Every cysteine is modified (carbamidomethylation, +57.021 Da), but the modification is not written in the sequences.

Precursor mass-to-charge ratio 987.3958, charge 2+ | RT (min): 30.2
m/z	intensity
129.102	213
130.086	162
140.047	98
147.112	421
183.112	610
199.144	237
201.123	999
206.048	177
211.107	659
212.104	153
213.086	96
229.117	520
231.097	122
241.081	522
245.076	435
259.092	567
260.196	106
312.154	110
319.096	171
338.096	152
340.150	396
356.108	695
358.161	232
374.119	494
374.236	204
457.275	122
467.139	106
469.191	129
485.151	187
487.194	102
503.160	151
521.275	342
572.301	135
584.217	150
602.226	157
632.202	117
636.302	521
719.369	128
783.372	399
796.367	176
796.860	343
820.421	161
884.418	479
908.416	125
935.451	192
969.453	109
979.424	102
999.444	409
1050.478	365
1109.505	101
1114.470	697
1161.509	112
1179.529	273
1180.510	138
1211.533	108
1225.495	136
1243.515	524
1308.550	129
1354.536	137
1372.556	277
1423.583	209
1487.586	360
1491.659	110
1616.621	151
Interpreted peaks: 147.112 (y1+ +K), 260.196 (y2+ +I), 374.236 (y3+ +N), 521.275 (y4+ +M(+15.99)), 636.302 (y5+ +D), 783.372 (y6+ +F), 884.418 (y7+ +T), 999.444 (y8+ +D), 1114.470 (y9+ +D), 1243.515 (y10+ +E), 1372.556 (y11+ +E), 1487.586 (y12+ +D), 1616.621 (y13+ +E), 229.117 (b2+ +EV), 358.161 (b3+ +E), 602.226 (b5+ +ED), 129.102 (y1-H2O+), 130.086 (y1-NH3+), 457.275 (y4-CH4SO+), 572.301 (y5-CH4SO+), 719.369 (y6-CH4SO+), 820.421 (y7-CH4SO+), 935.451 (y8-CH4SO+), 1050.478 (y9-CH4SO+), 1225.495 (y10-H2O+), 1308.550 (y11-CH4SO+), 1354.536 (y11-H2O+), 1423.583 (y12-CH4SO+), 211.107 (b2-H2O+), 340.150 (b3-H2O+), 469.191 (b4-H2O+), 584.217 (b5-H2O+), 201.123 (a2+), 231.097 (internal EE-CO), 241.081 (internal EE-H2O), 245.076 (internal ED), 259.092 (internal EE), 356.108 (internal EED-H2O), 374.119 (internal EED), 503.160 (internal EEDE)
Assignment: EVEEDEEDDTFDM(+15.99)NIK (very strong)
Modified residues: oxidation on M13 | Mass error: +2.0 ppm | Explained intensity: 77% | Bonds covered: 14 of 15 | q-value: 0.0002 | Observed mass: 1972.777 Da | Stretches of unproven order: E1-V2

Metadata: Digestion: trypsin. Fragmented by HCD.